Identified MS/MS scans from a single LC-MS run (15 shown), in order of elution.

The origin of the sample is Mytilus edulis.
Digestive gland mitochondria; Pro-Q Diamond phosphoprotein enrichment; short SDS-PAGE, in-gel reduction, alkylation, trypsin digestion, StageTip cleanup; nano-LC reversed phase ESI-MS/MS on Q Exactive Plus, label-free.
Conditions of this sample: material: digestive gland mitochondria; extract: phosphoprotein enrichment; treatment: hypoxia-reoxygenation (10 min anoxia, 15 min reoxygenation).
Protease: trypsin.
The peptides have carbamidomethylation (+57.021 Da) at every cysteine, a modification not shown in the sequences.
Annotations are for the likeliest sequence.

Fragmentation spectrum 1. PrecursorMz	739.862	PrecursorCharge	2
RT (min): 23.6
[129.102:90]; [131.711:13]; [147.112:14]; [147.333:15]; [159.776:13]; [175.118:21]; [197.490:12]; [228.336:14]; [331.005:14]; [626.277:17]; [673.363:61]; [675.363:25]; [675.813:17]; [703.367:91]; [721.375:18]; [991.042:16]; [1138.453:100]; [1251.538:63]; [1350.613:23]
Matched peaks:
y9	1138.453
y10	1251.538
y11	1350.613
y1	175.118
y11++	675.813
y10++	626.277
Rank 1: KVITEDDKDEMR
Reliability: 0.90
Runners-up: none in contention
Precursor neutral mass: 1477.709 Da

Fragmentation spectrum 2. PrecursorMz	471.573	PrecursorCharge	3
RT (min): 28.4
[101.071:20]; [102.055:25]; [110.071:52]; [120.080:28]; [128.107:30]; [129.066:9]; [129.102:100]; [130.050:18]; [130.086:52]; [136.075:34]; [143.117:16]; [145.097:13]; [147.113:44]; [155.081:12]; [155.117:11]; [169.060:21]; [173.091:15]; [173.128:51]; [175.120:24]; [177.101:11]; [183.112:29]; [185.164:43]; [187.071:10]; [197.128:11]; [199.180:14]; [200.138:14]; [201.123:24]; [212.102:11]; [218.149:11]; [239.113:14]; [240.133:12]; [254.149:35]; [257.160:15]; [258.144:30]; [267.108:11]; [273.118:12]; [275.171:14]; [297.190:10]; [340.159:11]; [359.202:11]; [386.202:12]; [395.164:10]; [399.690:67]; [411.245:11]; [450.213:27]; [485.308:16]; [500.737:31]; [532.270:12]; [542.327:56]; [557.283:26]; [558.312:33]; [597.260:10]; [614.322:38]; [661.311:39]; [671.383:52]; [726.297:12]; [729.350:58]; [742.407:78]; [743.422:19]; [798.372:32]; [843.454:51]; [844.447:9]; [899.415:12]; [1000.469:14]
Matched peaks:
y1-H2O	129.102
y6++	399.690
y1-NH3	130.086
immonium H	110.071
y1	147.113
y5	661.311
y6	798.372
y8++	500.737
y2-NH3	258.144
y7++	450.213
y9++	557.283
a1	102.055
b2-H2O	169.060
immonium Q	101.071
y2-H2O	257.160
y2	275.171
y8	1000.469
y7	899.415
y4	532.270
y3-H2O	386.202
internal TTH	340.159
b2	187.071
internal HEQ	395.164
Rank 1: EGIITTHEQEQK
Reliability: 0.99
Runners-up: none in contention
Precursor neutral mass: 1411.697 Da

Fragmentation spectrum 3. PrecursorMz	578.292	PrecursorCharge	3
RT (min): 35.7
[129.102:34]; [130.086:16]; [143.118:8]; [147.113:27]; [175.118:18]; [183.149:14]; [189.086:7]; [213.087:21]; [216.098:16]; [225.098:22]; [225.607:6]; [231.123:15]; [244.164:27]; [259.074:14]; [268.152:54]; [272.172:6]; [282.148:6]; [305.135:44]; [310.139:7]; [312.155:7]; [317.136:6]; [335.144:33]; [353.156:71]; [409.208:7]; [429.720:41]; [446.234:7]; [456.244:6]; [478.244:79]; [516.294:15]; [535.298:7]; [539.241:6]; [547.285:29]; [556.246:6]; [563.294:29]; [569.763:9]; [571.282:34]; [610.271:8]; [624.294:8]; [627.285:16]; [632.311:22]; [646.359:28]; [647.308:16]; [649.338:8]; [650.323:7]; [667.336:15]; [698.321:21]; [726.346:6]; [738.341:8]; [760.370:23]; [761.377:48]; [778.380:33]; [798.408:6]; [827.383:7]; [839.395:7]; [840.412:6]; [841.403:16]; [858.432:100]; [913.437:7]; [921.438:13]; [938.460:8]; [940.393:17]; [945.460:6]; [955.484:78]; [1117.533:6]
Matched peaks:
y8	858.432
y9++	478.244
y9	955.484
b3	353.156
y7	761.377
y8++	429.720
y1-H2O	129.102
b7	778.380
b3-H2O	335.144
b5	563.294
y5	547.285
y6	646.359
y1	147.113
b7-H2O	760.370
b6-H2O	632.311
b2	225.098
internal PD	213.087
internal SQ	216.098
y8-NH3	841.403
y1-NH3	130.086
y9-NH3	938.460
internal PPDVTN	624.294
internal PPDV	409.208
b6	650.323
a5	535.298
y4	446.234
internal PPD	310.139
internal PDV	312.155
y8-H2O	840.412
b5++	282.148
y15++	798.408
b4++	225.607
Rank 1: HSQPISQPPDVTNNAK
Reliability: 0.99
Runners-up: none in contention
Precursor neutral mass: 1731.854 Da

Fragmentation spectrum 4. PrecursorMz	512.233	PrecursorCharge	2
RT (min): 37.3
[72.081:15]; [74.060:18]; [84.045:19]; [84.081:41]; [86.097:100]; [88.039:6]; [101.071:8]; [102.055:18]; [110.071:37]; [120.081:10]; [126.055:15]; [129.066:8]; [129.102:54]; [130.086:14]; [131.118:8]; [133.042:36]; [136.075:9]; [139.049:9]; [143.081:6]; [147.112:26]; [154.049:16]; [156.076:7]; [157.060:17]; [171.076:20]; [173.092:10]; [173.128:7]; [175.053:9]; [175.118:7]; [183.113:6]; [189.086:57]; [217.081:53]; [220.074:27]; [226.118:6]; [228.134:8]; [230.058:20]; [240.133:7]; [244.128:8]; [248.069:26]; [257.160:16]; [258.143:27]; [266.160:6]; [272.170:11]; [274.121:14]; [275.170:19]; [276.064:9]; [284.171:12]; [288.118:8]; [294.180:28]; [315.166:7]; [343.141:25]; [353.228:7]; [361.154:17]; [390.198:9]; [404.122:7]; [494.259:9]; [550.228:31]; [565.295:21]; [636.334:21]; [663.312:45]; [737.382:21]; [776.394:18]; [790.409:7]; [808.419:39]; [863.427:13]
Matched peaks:
immonium L/I	86.097
y1-H2O	129.102
y5	663.312
immonium K-NH3	84.081
a1	133.042
y4	550.228
y2-NH3	258.143
a2	220.074
b2	248.069
y1	147.112
b3-H2O	343.141
b2-H2O	230.058
y2	275.170
immonium Q-NH3	84.045
y6	776.394
b3	361.154
y2-H2O	257.160
y1-NH3	130.086
y7	863.427
y3	390.198
immonium Q	101.071
internal CDQ	404.122
immonium D	88.039
Rank 1: CSILCDQK
Reliability: 0.99
Runners-up: none in contention
Precursor neutral mass: 1022.451 Da
Further peaks fit a co-eluting peptide: SEATAAAEFK/2 at m/z 512.75, with b2 217.081, b3 288.118, y2 294.180, y4 494.259, y5 565.295, y6 636.334, y7 737.382, y8 808.419

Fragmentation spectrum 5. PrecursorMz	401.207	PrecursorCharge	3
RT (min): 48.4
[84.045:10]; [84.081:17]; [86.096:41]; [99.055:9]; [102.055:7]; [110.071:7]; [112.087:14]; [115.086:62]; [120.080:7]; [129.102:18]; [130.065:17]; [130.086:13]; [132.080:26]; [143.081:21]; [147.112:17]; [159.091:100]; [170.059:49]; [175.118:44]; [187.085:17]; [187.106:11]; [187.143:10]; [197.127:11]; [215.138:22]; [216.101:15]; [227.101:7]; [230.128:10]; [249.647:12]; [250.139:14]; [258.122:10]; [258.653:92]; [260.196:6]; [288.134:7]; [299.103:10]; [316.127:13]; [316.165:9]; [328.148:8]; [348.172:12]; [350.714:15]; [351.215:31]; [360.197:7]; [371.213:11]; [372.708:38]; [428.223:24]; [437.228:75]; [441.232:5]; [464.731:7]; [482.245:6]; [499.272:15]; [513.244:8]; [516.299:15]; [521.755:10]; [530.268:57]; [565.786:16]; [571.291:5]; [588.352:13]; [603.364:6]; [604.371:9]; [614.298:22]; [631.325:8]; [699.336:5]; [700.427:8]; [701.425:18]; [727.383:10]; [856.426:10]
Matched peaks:
immonium W	159.091
y4++	258.653
y7++	437.228
a2	115.086
y8++	530.268
y1	175.118
immonium L/I	86.096
y6++	372.708
y7-H2O++	428.223
y5-NH3	614.298
b2	143.081
y9++	565.786
y4	516.299
y4-NH3	499.272
y4-NH3++	250.139
immonium R-NH3	112.087
internal WE	316.127
y3-NH3	371.213
immonium E-H2O	84.045
internal AW	258.122
y6-NH3	727.383
y7-NH3	856.426
internal AW-CO	230.128
y8-NH3++	521.755
y5++	316.165
y5	631.325
internal WE-CO	288.134
immonium E	102.055
b5	571.291
Rank 1: AAWEIDQGRR
Reliability: 0.99
Runners-up: none in contention
Precursor neutral mass: 1200.599 Da

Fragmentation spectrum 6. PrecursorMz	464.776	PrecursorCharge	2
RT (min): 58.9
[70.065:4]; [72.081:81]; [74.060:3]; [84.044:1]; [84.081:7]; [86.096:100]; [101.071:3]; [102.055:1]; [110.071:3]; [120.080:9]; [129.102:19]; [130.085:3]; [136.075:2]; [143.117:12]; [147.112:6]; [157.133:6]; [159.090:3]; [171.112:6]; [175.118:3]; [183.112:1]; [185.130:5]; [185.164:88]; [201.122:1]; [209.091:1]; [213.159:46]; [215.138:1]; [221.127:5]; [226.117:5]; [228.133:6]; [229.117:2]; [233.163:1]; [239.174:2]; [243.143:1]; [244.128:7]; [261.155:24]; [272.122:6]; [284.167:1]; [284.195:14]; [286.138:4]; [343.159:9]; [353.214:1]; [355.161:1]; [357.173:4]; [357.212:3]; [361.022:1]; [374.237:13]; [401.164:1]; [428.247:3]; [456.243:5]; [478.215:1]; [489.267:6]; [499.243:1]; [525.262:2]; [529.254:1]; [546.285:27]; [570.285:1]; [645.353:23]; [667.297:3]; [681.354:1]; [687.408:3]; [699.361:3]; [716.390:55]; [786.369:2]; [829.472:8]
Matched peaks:
immonium L/I	86.096
a2	185.164
immonium V	72.081
y7	716.390
b2	213.159
y5	546.285
y2	261.155
y6	645.353
y1-H2O	129.102
b3	284.195
y3	374.237
internal AV-CO	143.117
internal DLN	343.159
y8	829.472
immonium K-NH3	84.081
y2-NH3	244.128
internal LA-CO	157.133
internal AV	171.112
y1	147.112
internal VGD	272.122
internal LN	228.133
y4	489.267
internal LA	185.130
internal GDL	286.138
y1-NH3	130.085
y3-NH3	357.212
y7-NH3	699.361
internal DL	229.117
y2-H2O	243.143
internal DL-CO	201.122
y5-NH3	529.254
Rank 1: VLAVGDLNK
Reliability: 0.99
Runners-up: none in contention
Precursor neutral mass: 927.537 Da

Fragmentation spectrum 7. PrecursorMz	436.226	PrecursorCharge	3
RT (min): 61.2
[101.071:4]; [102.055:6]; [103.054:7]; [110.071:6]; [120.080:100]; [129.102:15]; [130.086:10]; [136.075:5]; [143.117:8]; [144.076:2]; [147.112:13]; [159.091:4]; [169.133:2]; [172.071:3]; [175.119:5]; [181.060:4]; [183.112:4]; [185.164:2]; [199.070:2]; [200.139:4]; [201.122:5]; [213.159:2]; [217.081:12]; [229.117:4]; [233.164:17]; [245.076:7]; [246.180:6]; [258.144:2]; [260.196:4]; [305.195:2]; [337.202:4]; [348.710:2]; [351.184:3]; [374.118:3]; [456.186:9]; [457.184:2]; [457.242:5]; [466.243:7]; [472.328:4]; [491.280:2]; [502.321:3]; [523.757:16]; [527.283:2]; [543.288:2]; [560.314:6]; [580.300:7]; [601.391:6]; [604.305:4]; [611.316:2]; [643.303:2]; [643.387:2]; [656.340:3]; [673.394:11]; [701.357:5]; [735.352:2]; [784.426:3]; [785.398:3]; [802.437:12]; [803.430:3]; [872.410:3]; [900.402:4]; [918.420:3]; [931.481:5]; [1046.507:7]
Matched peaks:
immonium F	120.080
a2	233.164
y8++	523.757
y1-H2O	129.102
y1	147.112
internal DE-CO	217.081
y6	802.437
y5	673.394
y1-NH3	130.086
y7++	466.243
internal DE	245.076
y8	1046.507
y9++	580.300
y4	560.314
immonium E	102.055
y7-H2O++	457.242
internal LD-CO	201.122
y7	931.481
internal LD	229.117
immonium Q	101.071
y5++	337.202
internal DEE	374.118
y6-H2O	784.426
y4-NH3	543.288
y2-H2O	258.144
Rank 1: FLDEEIRQEK
Reliability: 0.99
Runners-up: none in contention
Precursor neutral mass: 1305.656 Da

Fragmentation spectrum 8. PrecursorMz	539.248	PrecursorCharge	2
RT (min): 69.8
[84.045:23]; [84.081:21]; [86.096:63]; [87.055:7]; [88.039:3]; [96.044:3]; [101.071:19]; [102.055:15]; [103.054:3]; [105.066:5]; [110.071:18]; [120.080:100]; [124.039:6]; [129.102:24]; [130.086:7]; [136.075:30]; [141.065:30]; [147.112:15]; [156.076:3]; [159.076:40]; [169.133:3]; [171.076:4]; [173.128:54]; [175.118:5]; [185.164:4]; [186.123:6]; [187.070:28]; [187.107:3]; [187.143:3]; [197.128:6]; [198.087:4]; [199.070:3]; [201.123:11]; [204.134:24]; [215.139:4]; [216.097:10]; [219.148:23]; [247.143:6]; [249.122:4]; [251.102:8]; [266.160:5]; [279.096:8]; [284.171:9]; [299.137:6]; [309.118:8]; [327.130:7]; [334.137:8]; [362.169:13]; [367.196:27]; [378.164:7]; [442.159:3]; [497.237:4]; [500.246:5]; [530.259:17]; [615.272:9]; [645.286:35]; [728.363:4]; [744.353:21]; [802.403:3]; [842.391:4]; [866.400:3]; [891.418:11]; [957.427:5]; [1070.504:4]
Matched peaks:
immonium F	120.080
a2	159.076
y5	645.286
immonium Y	136.075
b2	187.070
y3	367.196
y2	204.134
y1-H2O	129.102
internal FV-CO	219.148
immonium E-H2O	84.045
y6	744.353
immonium K-NH3	84.081
y4	530.259
immonium E	102.055
y1	147.112
internal FVD	362.169
y7	891.418
b3	334.137
internal DY	279.096
internal DY-CO	251.102
y1-NH3	130.086
internal VDY	378.164
internal YY	327.130
y2-H2O	186.123
internal YY-CO	299.137
internal FV	247.143
immonium D	88.039
y2-NH3	187.107
internal DYY	442.159
Rank 1: GEFVDYYGK
Reliability: 0.99
Runners-up: none in contention
Precursor neutral mass: 1076.481 Da

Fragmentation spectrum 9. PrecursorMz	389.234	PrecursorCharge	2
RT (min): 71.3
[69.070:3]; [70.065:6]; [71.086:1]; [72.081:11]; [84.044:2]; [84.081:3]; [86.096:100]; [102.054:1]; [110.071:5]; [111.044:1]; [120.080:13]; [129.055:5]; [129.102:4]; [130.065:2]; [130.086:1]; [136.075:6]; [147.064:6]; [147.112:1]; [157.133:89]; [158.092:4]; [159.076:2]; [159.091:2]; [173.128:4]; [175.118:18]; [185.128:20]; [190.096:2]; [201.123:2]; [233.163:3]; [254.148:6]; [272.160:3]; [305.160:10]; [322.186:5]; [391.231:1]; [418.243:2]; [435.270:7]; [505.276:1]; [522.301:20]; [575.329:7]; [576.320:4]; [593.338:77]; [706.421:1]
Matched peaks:
immonium L/I	86.096
a2	157.133
y5	593.338
b2	185.128
y4	522.301
y1	175.118
immonium F	120.080
y2-NH3	305.160
y5-H2O	575.329
y3	435.270
internal IAS-H2O	254.148
y2	322.186
y1-NH3	158.092
internal SL-CO	173.128
internal IAS	272.160
internal SL	201.123
internal AS	159.076
y3-NH3	418.243
y4-NH3	505.276
y6	706.421
Rank 1: AIASLFR
Reliability: 0.99
Runners-up: none in contention
Precursor neutral mass: 776.453 Da

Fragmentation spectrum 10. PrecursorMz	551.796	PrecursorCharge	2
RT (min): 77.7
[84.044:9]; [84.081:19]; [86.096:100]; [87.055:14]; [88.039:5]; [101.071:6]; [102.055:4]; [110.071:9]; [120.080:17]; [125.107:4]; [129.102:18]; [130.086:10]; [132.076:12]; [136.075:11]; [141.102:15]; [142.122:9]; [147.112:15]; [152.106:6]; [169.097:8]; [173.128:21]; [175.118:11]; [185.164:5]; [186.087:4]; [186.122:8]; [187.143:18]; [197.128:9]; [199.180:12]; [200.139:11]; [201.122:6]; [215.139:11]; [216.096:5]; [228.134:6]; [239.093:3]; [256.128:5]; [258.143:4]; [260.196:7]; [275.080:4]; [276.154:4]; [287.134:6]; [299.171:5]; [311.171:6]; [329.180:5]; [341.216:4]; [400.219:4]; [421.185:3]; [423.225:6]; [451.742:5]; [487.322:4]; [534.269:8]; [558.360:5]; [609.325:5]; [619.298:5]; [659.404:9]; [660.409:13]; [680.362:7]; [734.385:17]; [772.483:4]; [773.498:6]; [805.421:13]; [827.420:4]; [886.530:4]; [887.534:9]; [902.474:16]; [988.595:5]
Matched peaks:
immonium L/I	86.096
a2	173.128
y6	734.385
y8	902.474
y7	805.421
y1	175.118
y4	534.269
b2	201.122
immonium D	88.039
internal PAS	256.128
y8++	451.742
y3	421.185
Rank 1: TVPASILMDR
Reliability: 0.90
Runners-up: none in contention
Precursor neutral mass: 1101.577 Da

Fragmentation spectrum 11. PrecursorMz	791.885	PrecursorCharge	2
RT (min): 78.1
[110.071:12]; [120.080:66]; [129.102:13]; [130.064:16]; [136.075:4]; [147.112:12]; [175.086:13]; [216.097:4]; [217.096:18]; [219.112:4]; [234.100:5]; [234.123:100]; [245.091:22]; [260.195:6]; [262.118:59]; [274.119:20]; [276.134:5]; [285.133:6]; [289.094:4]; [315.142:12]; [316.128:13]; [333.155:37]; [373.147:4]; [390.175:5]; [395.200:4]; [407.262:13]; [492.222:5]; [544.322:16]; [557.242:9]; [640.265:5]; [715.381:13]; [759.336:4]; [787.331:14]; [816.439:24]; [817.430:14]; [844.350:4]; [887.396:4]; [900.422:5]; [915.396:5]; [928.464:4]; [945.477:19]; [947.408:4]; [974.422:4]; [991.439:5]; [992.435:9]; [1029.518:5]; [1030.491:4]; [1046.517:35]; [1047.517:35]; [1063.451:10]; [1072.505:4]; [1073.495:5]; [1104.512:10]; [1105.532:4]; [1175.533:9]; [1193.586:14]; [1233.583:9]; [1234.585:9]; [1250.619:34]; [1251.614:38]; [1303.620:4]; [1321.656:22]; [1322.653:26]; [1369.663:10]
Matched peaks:
a2	234.123
immonium F	120.080
b2	262.118
y11 iso1	1251.614
b3	333.155
y9 iso1	1047.517
y9	1046.517
y11	1250.619
y12 iso1	1322.653
y7	816.439
b2-NH3	245.091
y12	1321.656
y8	945.477
y4	544.322
y10	1193.586
y1-H2O	129.102
y3	407.262
y6	715.381
b3-NH3	316.128
y1	147.112
immonium H	110.071
b3-H2O	315.142
y11-NH3 iso1	1234.585
y11-NH3	1233.583
y2	260.195
internal HF	285.133
internal FAG	276.134
b4	390.175
b4-NH3	373.147
internal FA	219.112
y12-H2O	1303.620
y8-NH3	928.464
Rank 1: NFAGFTETGNHFIK
Reliability: 0.99
Runners-up: none in contention
Precursor neutral mass: 1581.755 Da

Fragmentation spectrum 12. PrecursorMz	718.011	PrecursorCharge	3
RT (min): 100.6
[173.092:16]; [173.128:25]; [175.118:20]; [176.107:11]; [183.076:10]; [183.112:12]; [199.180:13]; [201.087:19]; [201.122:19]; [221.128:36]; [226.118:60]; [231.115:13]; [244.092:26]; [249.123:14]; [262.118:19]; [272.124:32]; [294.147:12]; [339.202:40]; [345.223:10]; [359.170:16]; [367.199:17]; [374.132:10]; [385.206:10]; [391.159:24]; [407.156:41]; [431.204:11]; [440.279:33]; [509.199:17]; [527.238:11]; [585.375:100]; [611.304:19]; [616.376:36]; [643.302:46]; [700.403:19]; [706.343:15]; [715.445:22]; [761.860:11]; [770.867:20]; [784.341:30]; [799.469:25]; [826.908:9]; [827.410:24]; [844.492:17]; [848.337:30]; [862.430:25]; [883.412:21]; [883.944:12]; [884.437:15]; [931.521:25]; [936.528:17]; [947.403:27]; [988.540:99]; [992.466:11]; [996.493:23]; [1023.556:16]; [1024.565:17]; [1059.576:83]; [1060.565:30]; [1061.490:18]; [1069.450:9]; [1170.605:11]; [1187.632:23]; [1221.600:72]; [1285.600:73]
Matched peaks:
y10	1285.600
y10-CH4SO	1221.600
y10++	643.302
y6	848.337
y6-CH4SO	784.341
y7	947.403
a2	173.128
y8-CH4SO	996.493
b2	201.122
y10-CH4SO++	611.304
y2	294.147
b2-H2O	183.112
y3	431.204
y4-CH4SO	527.238
Rank 1: VTFNEYLPQLVEQCHM[Oxidation]K
Reliability: 0.90
Runners-up: none in contention
Precursor neutral mass: 2151.011 Da

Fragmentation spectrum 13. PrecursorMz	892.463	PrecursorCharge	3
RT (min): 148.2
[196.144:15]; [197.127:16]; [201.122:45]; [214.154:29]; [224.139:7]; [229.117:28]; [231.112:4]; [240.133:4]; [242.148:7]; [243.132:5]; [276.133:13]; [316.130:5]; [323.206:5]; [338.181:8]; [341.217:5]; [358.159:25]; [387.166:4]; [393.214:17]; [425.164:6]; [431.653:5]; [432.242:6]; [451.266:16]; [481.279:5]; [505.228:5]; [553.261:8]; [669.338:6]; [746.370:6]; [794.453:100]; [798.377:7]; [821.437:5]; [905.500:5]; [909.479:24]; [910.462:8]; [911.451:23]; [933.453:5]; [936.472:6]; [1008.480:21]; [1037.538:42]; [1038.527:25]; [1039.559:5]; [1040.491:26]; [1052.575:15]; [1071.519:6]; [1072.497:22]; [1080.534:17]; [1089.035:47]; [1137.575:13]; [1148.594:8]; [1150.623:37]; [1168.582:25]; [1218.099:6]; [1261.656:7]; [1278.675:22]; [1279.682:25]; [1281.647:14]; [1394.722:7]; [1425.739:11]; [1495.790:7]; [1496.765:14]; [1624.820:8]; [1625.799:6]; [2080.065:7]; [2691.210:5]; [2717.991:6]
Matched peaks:
y18++	1089.035
a2	214.154
y8	1040.491
y9	1168.582
y7	911.451
y18-NH3++	1080.534
b12	1281.647
y13	1624.820
internal PPDDK	553.261
y6	798.377
b2	242.148
b13	1394.722
y12	1495.790
b2-H2O	224.139
internal PPDD	425.164
y5	669.338
b3	341.217
b5-H2O	481.279
b3-H2O	323.206
Rank 1: QIVSAPPDDKETLLQELEEFAFR
Reliability: 0.90
Runners-up: none in contention
Precursor neutral mass: 2674.367 Da

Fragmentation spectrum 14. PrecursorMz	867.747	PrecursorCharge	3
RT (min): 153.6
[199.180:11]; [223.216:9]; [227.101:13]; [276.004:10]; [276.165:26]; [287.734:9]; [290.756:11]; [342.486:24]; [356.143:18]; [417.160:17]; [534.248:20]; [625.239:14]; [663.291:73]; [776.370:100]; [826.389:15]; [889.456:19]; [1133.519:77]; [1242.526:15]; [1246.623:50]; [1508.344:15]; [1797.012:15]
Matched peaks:
y6	776.370
y9	1133.519
y5	663.291
y10	1246.623
y2	276.165
y4	534.248
y7	889.456
internal EPE	356.143
b4	417.160
b11	1242.526
internal EP	227.101
Rank 1: TGEEVELEPEEILDELIEEETR
Reliability: 0.90
Runners-up: none in contention
Precursor neutral mass: 2600.219 Da

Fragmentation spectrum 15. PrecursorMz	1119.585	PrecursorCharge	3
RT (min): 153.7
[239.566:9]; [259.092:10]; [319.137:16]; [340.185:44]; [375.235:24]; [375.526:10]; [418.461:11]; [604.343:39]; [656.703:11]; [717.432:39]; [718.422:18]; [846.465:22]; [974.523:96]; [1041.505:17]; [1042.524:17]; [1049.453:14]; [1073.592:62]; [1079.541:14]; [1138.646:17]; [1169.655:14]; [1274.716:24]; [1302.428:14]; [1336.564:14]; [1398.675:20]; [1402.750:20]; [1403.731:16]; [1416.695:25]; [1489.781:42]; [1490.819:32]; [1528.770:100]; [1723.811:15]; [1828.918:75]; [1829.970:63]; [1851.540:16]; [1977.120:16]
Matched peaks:
b14	1528.770
y8	974.523
y9	1073.592
internal LPE	340.185
y13	1489.781
y6	717.432
y5	604.343
y3	375.235
y7	846.465
y12	1402.750
b13-NH3	1398.675
b9	1041.505
b19++	1042.524
b3	319.137
y10-NH3	1169.655
Rank 1: NGFPLDHFITTTALPELSESLVQELTQSIR
Reliability: 0.90
Runners-up: none in contention
Precursor neutral mass: 3355.733 Da